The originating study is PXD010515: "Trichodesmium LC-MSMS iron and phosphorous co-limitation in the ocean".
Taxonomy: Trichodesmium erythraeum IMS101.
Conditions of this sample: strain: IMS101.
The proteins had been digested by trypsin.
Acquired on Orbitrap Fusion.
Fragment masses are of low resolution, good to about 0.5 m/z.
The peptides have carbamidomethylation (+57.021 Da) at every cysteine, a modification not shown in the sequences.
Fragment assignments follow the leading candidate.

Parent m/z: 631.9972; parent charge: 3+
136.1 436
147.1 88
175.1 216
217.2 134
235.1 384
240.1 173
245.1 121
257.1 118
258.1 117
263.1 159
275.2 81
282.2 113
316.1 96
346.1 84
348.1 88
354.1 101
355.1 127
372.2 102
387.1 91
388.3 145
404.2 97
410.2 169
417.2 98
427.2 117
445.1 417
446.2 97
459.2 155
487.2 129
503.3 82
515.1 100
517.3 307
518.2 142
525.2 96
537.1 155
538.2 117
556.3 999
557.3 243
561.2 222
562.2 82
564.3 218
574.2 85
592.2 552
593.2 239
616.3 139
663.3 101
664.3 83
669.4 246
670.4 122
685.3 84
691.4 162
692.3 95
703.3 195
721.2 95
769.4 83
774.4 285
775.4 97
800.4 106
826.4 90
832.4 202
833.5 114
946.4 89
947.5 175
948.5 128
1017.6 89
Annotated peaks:
  147.1 y1
  275.2 y2
  388.3 y3
  459.2 y4
  556.3 y5
  669.4 y6
  832.4 y7
  245.1 b2
  316.1 b3
  445.1 b4
  592.2 b5
  691.4 b6
  257.1 y2-H2O
  427.2 b4-H2O
  574.2 b5-H2O
  564.3 a5
  663.3 a6
  417.2 a4 or y7^2+
  947.5 y8 or b8
  136.1 imm. Y
  446.2 b4 13C
  557.3 y5 13C
  593.2 b5 13C
  670.4 y6 13C
  692.3 b6 13C
  833.5 y7 13C
Likeliest peptide: PFAEFVQQDYLPALQK
Chance of being right: 0.99
Other possibilities: none found
Molecular formula: C90H132N20O25
Calculated mass: 1892.9672 Da
Mass error: +1.3 ppm
Intensity explained: 52%
Bond coverage: 12 of 15
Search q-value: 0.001
Precursor neutral mass: 1892.970 Da